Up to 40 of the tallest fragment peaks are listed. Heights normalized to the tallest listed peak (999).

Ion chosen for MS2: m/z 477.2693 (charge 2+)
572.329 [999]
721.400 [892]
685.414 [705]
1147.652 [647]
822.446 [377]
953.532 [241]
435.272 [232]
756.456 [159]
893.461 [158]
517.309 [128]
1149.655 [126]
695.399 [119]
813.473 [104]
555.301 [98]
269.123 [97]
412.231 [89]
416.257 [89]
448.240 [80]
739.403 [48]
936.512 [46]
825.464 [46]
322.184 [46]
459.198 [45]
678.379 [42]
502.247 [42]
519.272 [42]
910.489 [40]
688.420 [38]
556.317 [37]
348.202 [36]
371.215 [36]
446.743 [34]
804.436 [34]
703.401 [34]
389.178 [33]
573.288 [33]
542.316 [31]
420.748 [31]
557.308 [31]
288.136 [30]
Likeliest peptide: [Delta:H(2)C(2)]-NGAIHIFR (more likely than not)
Measured neutral mass: 952.524 Da
Annotated peaks:
269.123	b3
322.184	y2
435.272	y3
502.247	b5-NH3
519.272	b5
555.301	y4-NH3
572.329	y4
685.414	y5
756.456	y6
813.473	y7
953.532	prec

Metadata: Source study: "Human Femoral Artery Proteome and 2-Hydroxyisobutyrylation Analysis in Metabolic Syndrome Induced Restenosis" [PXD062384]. The sample was taken from Homo sapiens. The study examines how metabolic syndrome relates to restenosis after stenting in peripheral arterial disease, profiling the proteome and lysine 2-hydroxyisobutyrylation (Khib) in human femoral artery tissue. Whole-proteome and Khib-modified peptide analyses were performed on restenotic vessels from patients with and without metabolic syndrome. Enzymatic digestion was performed using trypsin. Spectra were acquired on timsTOF Pro. Note that fragments of known charge are reported as if singly charged.